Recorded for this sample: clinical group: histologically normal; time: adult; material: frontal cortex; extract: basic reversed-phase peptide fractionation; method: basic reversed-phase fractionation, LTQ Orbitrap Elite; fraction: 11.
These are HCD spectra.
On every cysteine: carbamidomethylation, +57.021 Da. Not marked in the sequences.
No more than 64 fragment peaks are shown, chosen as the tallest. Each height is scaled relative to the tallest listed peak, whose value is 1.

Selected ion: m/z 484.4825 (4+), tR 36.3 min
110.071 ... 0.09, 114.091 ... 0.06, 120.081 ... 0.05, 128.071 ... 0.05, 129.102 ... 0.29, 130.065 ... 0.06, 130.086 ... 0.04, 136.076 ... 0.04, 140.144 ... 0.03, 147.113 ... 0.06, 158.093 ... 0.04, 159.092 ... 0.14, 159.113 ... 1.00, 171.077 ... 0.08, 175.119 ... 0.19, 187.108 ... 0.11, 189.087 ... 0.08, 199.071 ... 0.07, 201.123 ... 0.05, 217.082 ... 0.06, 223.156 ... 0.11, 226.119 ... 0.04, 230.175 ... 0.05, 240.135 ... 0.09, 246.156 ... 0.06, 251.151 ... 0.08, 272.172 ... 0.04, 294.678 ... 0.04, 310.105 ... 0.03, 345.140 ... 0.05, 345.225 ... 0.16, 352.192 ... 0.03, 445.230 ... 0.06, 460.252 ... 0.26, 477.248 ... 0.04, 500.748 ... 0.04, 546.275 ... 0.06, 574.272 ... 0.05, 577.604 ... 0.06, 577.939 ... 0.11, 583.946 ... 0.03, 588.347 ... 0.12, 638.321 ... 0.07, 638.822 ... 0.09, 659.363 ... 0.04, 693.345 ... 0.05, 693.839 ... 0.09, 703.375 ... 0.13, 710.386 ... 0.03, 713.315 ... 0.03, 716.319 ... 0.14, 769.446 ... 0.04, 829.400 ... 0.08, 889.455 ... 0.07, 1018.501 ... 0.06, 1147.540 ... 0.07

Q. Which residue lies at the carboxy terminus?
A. Arginine, i.e. R.

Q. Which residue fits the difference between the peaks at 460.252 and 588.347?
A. The step is 128.095; lysine (K) has residue mass 128.095 and matches it.

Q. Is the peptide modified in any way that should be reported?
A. No, none.

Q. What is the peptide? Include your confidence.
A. SVESEQKEEWDKDVAR [99%]

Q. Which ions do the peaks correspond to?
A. {"y_1-17": 158.09, "Imm-W": 159.09, "a_2": 159.11, "y_1": 175.12, "b_2": 187.11, "int. ES-28": 189.09, "int. ES-18": 199.07, "int. ES": 217.08, "y_2": 246.16, "y_5^2": 294.68, "int. SEQ": 345.14, "y_3": 345.23, "y_6^2": 352.19, "y_7^2": 445.23, "y_4": 460.25, "y_8-18^2": 500.75, "y_9^2": 574.27, "y_5": 588.35, "y_10^2": 638.32, "y_10^2 iso1": 638.82, "y_11-18^2": 693.35, "y_11-17^2": 693.84, "y_6": 703.38, "y_7": 889.46, "y_8": 1018.50, "y_9": 1147.54}

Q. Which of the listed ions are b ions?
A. b2.

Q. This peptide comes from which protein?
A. Serine/threonine-protein kinase MARK1 (MARK1, Q9P0L2), residues 444 to 459.

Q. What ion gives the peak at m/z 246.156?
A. m/z: 246.156 | Ion: y_2 | Description: the last 2 residues (AR), charge 1+

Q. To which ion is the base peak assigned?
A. The ion a_2 gives the peak at m/z 159.113; it corresponds to the first 2 residues (SV), charge 1+, minus CO.